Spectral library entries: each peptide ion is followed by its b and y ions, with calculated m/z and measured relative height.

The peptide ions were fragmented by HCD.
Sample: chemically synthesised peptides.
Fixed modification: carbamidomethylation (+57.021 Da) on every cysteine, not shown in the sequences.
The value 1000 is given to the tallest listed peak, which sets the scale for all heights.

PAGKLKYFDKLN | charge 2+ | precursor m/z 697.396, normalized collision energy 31
(133.061,90) (y1)
(169.097,130) (b2)
(226.119,100) (b3)
(246.145,130) (y2)
(354.214,220) (b4)
(374.240,120) (y3)
(453.266,10) (b8++)
(467.298,190) (b5)
(489.267,40) (y4)
(510.779,40) (b9++)
(574.827,400) (b10++)
(584.840,20) (y9++)
(595.393,100) (b6)
(613.351,110) (y10++)
(631.369,1000) (b11++)
(636.335,60) (y5)
(648.869,110) (y11++)
(758.456,60) (b7)
(799.398,110) (y6)
(905.524,60) (b8)
(927.493,140) (y7)
(1020.551,110) (b9)
(1040.578,90) (y8)
(1148.646,60) (b10)
(1225.694,40) (y10)
(1296.731,30) (y11)

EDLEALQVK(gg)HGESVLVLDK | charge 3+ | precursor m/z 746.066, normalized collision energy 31
(147.113,140) (y1)
(245.077,460) (b2)
(262.140,240) (y2)
(358.161,170) (b3)
(375.224,270) (y3)
(474.292,120) (y4)
(487.203,70) (b4)
(548.803,140) (y10++)
(558.241,80) (b5)
(587.376,100) (y5)
(669.872,300) (y11++)
(671.325,40) (b6)
(686.445,20) (y6)
(719.407,320) (y12++)
(773.477,50) (y7)
(783.436,370) (y13++)
(839.978,580) (y14++)
(875.497,1000) (y15++)
(902.519,40) (y8)
(940.018,500) (y16++)
(959.541,190) (y9)
(996.560,160) (y17++)
(1054.073,40) (y18++)
(1096.600,200) (y10)
(1338.738,70) (y11)
(1437.806,20) (y12)

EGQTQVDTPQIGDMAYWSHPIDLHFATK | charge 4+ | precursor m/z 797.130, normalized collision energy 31
(147.113,70) (y1)
(187.071,70) (b2)
(248.160,120) (y2)
(315.130,130) (b3)
(319.198,170) (y3)
(416.178,120) (b4)
(466.266,190) (y4)
(521.290,80) (y9++)
(544.236,140) (b5)
(589.819,80) (y10++)
(603.325,190) (y5)
(643.305,150) (b6)
(716.409,240) (y6)
(726.375,200) (y12++)
(758.332,160) (b7)
(776.381,120) (y20+++)
(807.907,280) (y13++)
(831.436,120) (y7)
(843.425,270) (y14++)
(859.379,350) (b8)
(908.946,230) (y15++)
(966.459,230) (y16++)
(994.970,1000) (y17++)
(1041.573,940) (y9)
(1051.512,430) (y18++)
(1084.491,200) (b10)
(1115.541,50) (y19++)
(1164.068,100) (y20++)
(1178.632,200) (y10)
(1265.664,250) (y11)
(1451.743,110) (y12)

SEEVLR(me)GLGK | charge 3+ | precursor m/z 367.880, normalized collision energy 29
(147.113,380) (y1)
(204.134,610) (y2)
(217.082,630) (b2)
(272.682,110) (y5++)
(317.218,40) (y3)
(329.224,400) (y6++)
(346.124,70) (b3)
(374.240,170) (y4)
(378.758,780) (y7++)
(443.279,1000) (y8++)
(507.801,200) (y9++)
(544.357,220) (y5)
(657.441,700) (y6)
(756.509,260) (y7)
(785.415,10) (b7)
(885.552,20) (y8)

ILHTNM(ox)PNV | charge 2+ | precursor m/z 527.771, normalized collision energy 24
(118.086,40) (y1)
(227.175,20) (b2)
(232.129,40) (y2)
(329.182,570) (y3)
(363.684,110) (b6++)
(364.234,50) (b3)
(412.210,40) (b7++)
(465.282,20) (b4)
(469.232,520) (b8++)
(476.217,40) (y4)
(579.325,70) (b5)
(691.308,20) (y6)
(726.360,1000) (b6)
(823.413,20) (b7)
(828.367,30) (y7)
(937.456,120) (b8)

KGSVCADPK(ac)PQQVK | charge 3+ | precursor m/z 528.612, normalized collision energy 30
(147.113,40) (y1)
(246.181,10) (y2)
(266.631,20) (b5++)
(300.179,170) (y5++)
(372.224,50) (b4)
(374.240,50) (y3)
(433.758,470) (y7++)
(491.272,10) (y8++)
(502.298,20) (y4)
(532.255,50) (b5)
(599.351,1000) (y5)
(603.292,60) (b6)
(718.319,510) (b7)
(769.457,40) (y6)
(815.372,20) (b8)
(866.509,110) (y7)
(985.477,70) (b9)

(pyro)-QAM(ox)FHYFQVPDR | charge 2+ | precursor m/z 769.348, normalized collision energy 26
(175.119,360) (y1)
(290.146,30) (y2)
(330.112,320) (b3)
(387.199,1000) (y3)
(477.180,20) (b4)
(486.267,280) (y4)
(531.262,430) (y8++)
(604.796,130) (y9++)
(614.239,420) (b5)
(614.326,220) (y5)
(678.314,70) (y10++)
(761.394,840) (y6)
(777.302,320) (b6)
(924.457,770) (y7)
(1052.429,180) (b8)
(1061.516,220) (y8)
(1151.498,280) (b9)
(1208.585,50) (y9)
(1363.578,60) (b11)

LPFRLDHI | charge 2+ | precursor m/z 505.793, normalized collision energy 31
(132.102,50) (y1)
(211.144,40) (b2)
(269.161,130) (y2)
(371.716,40) (b6++)
(400.724,20) (y6++)
(440.245,430) (b7++)
(449.251,1000) (y7++)
(514.314,40) (b4)
(627.398,30) (b5)
(653.373,20) (y5)
(742.425,380) (b6)
(800.441,190) (y6)
(879.484,210) (b7)
(897.494,420) (y7)